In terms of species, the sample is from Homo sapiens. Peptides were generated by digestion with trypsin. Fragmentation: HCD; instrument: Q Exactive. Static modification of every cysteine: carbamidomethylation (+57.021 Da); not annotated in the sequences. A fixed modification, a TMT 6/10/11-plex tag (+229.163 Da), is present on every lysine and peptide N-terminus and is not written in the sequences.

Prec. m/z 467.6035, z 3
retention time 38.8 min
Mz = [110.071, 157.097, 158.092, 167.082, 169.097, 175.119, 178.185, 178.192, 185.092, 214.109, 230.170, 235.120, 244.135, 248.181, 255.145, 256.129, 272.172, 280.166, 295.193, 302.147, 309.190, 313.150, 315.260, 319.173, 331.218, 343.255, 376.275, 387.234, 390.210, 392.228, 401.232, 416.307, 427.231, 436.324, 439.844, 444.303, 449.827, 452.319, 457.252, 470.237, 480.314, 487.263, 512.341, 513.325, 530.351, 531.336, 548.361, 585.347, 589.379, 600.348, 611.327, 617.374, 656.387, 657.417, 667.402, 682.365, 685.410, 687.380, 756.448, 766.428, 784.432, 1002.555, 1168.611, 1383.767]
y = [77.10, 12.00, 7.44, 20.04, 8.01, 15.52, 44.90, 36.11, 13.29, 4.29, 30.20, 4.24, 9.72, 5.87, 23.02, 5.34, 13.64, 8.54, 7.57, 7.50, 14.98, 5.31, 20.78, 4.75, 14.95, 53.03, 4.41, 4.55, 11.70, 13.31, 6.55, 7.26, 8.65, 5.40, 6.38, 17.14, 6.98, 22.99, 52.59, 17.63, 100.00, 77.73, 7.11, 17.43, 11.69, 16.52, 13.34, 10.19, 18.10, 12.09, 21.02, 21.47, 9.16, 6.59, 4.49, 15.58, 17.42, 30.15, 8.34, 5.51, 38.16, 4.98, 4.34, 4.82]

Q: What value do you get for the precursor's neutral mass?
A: 1399.789 Da, which is the difference m/z − 1.00728 multiplied by 3.

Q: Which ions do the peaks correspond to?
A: {"175.12": "y(1)", "319.17": "y(3)", "390.21": "y(4)", "487.26": "y(5)", "244.14": "y(5)(2+)", "600.35": "y(6)", "687.38": "y(7)", "784.43": "y(8)", "343.26": "b(1)", "480.31": "b(2)", "617.37": "b(3)", "309.19": "b(3)(2+)", "401.23": "b(5)(2+)", "158.09": "y(1)-17", "302.15": "y(3)-17", "470.24": "y(5)-17", "766.43": "y(8)-18", "392.23": "b(5)-18(2+)", "315.26": "a(1)", "452.32": "a(2)", "589.38": "a(3)", "157.10": "internal-PS-28", "167.08": "internal-PS-18", "169.10": "internal-PA", "185.09": "internal-PS", "235.12": "internal-HP", "256.13": "internal-PAS", "313.15": "internal-PASG", "110.07": "imm H", "230.17": "cleaved tag"}

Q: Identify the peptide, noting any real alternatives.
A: IHHPSLPASGR, 0.99

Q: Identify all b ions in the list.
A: b1, b2, b3 and b5.

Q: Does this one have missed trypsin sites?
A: No missed cleavages.

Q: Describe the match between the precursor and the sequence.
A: Referenced to the computed m/z of 467.6035, the error is 0.0 ppm.